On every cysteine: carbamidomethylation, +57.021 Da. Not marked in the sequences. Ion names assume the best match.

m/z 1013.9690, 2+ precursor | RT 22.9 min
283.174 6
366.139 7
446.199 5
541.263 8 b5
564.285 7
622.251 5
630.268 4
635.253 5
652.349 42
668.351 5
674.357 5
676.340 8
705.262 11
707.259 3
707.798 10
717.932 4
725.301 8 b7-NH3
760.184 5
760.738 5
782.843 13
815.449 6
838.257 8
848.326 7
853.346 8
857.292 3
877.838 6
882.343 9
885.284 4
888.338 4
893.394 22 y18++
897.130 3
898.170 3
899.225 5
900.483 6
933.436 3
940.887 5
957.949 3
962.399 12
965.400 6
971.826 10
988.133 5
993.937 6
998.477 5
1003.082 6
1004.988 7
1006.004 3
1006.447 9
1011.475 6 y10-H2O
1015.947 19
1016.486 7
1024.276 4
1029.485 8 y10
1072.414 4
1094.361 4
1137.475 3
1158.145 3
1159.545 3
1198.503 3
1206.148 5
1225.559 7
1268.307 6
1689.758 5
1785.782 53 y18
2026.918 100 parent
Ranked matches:
1. LQPDSNSQGAPEQEGGADVK - possible, 60%
Observed mass: 2025.923 Da

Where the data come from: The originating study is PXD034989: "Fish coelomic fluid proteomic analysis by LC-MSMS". Peptides were produced with trypsin as the protease. Mass spectrometer used: timsTOF Pro.